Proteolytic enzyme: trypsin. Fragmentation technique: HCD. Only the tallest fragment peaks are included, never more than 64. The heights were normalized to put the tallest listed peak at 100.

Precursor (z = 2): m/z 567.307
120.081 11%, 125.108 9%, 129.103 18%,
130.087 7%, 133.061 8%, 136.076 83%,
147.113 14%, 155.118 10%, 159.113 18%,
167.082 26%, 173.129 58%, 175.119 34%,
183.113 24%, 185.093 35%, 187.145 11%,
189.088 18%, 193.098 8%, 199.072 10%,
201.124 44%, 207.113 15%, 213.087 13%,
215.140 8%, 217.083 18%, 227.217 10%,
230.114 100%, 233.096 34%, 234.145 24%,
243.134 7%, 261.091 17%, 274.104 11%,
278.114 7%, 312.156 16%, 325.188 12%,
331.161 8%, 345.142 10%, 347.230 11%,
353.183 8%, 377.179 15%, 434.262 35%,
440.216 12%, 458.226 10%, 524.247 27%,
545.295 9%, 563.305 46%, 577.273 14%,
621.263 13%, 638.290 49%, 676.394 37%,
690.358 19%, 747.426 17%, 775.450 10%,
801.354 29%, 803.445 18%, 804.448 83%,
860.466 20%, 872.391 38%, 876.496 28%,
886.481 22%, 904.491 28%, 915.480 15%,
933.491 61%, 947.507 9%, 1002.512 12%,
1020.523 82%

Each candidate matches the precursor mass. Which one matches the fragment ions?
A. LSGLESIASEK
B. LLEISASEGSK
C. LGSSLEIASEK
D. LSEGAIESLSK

Which one? D, LSEGAIESLSK. Matched b and y ions stand at 4 for A, 3 for B, 2 for C and 12 for D.

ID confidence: very strong, 99%
Fragment ions:
y1 +K 147.113
y2 +S 234.145
y3 +L 347.230
y4 +S 434.262
y5 +E 563.305
y6 +I 676.394
y7 +A 747.426
y8 +G 804.448
y9 +E 933.491
y10 +S 1020.523
b2 +LS 201.124
b5 +EGA 458.226
y1-H2O 129.103
y1-NH3 130.087
y5-H2O 545.295
y9-H2O 915.480
y10-H2O 1002.512
b2-H2O 183.113
b3-H2O 312.156
b5-H2O 440.216
a2 173.129
SE-CO internal 189.088
SE-H2O internal 199.072
IE-CO internal 215.140
SE internal 217.083
IE internal 243.134
SEG internal 274.104
SEGA internal 345.142